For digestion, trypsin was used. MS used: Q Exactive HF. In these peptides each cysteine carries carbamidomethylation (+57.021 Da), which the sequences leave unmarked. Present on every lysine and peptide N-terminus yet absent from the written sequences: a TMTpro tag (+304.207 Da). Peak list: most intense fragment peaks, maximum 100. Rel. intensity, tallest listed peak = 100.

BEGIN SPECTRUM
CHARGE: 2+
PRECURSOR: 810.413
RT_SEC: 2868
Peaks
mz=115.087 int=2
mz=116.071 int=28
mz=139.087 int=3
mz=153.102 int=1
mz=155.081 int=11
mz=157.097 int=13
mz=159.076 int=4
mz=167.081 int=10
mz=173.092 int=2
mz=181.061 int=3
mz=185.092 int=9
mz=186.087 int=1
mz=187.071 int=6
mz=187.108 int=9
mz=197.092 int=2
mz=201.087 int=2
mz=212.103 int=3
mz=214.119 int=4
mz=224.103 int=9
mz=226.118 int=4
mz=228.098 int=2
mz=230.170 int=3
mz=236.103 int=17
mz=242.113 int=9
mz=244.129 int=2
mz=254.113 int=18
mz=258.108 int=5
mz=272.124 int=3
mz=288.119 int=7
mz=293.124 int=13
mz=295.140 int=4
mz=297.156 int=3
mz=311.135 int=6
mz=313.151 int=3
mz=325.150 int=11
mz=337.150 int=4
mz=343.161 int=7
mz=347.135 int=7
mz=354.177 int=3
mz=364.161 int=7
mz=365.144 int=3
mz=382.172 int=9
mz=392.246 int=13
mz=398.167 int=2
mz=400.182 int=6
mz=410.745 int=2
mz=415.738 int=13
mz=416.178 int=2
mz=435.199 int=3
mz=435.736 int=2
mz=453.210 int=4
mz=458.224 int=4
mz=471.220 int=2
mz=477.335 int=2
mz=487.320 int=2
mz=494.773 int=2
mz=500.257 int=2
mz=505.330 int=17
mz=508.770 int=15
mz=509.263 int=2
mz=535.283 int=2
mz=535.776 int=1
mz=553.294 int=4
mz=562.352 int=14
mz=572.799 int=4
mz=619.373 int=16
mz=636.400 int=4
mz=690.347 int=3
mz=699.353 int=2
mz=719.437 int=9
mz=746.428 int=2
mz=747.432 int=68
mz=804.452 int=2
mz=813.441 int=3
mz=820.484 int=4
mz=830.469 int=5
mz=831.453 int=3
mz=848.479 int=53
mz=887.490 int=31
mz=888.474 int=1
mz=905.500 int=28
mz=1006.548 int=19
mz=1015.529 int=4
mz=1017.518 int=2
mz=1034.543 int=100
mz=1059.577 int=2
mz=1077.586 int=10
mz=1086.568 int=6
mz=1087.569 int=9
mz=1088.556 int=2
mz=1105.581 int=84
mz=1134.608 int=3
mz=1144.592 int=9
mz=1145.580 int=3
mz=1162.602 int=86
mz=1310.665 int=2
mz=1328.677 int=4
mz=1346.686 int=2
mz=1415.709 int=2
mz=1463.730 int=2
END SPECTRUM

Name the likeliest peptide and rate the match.
SLGGQTGEAGPSSAP
How sure: very strong

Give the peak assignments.
116.07: y1 | 187.11: y2 | 458.22: y5 | 392.25: b1 | 505.33: b2 | 562.35: b3 | 619.37: b4 | 747.43: b5 | 848.48: b6 | 905.50: b7 | 1034.54: b8 | 1105.58: b9 | 1162.60: b10 | 1346.69: b12 | 343.16: y4-H2O | 487.32: b2-H2O | 830.47: b6-H2O | 831.45: b6-NH3 | 887.49: b7-H2O | 888.47: b7-NH3 | 1017.52: b8-NH3 | 1087.57: b9-H2O | 1088.56: b9-NH3 | 1144.59: b10-H2O | 1145.58: b10-NH3 | 1328.68: b12-H2O | 1415.71: b13-H2O | 477.34: a2 | 719.44: a5 | 820.48: a6 | 1006.55: a8 | 1077.59: a9 | 1134.61: a10 | 155.08: int GP | 157.10: int PS-CO | 159.08: int TG | 167.08: int PS-H2O | 173.09: int EA-CO | 185.09: int PS | 186.09: int GQ | 187.07: int GE | 201.09: int EA | 224.10: int GPS-H2O | 226.12: int AGP | 242.11: int GPS | 254.11: int PSS-H2O | 258.11: int GEA | 272.12: int PSS | 288.12: int TGE | 313.15: int AGPS | 416.18: int QTGE

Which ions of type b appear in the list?
b1, b2, b3, b4, b5, b6, b7, b8, b9, b10 and b12.

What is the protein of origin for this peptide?
Copine-7 (Cpne7, H1UBN0), residues 542 to 556.

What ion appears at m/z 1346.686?
Identity of m/z 1346.686: b12 - the first 12 residues (SLGGQTGEAGPS), charge 1+.